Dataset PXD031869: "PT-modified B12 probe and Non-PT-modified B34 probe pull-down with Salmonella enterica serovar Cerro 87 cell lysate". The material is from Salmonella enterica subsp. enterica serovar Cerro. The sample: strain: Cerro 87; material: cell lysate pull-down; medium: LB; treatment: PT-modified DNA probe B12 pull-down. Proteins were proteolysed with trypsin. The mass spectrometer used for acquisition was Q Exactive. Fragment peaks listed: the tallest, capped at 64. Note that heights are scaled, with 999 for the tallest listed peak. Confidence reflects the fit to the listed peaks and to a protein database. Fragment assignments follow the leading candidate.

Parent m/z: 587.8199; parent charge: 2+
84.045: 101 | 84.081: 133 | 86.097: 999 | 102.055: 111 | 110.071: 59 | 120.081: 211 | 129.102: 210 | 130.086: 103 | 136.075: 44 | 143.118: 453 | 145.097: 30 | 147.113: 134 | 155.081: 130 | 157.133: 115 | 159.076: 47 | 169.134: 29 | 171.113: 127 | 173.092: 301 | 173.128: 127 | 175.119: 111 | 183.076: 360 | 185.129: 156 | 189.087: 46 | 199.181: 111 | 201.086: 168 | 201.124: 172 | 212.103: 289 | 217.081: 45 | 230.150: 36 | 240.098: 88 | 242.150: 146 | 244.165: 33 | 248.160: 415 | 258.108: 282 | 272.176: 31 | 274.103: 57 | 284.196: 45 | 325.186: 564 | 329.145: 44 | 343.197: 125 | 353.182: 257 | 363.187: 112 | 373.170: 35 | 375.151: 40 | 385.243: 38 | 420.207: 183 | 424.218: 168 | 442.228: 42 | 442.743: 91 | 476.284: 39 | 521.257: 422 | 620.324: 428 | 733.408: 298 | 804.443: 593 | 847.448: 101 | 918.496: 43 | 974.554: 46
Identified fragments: 86.097 [Imm-L/I] | 804.443 [y8] | 143.118 [int. GI-CO] | 620.324 [y6] | 521.257 [y5] | 248.160 [y2] | 183.076 [b2-H2O] | 173.092 [a2] | 733.408 [y7] | 258.108 [b3] | 353.182 [b4-H2O] | 129.102 [y1-H2O] | 420.207 [y4] | 201.124 [int. VT] | 424.218 [b5-H2O] | 201.086 [b2] | 185.129 [int. IA] | 242.150 [int. AGI] | 147.113 [y1] | 84.081 [Imm-K-NH3] | 171.113 [int. GI] | 173.128 [int. VT-CO] | 157.133 [int. IA-CO] | 363.187 [y3] | 102.055 [a1] | 130.086 [y1-NH3] | 84.045 [Imm-E-H2O] | 240.098 [b3-H2O] | 274.103 [int. TGD] | 159.076 [int. TG] | 974.554 [y10] | 189.087 [int. DT-CO] | 217.081 [int. DT] | 284.196 [int. AIV] | 442.228 [b5] | 375.151 [int. TGDT] | 385.243 [int. AIVT] | 230.150 [y2-H2O] | 373.170 [int. VTGD]
Assignment: EAGIAIVTGDTK, near certain, 99%
Mods: none
Formula: C50H87N13O19
Error: +1.0 ppm
Bond coverage: 10 of 11
Stretches of unproven order: E1-A2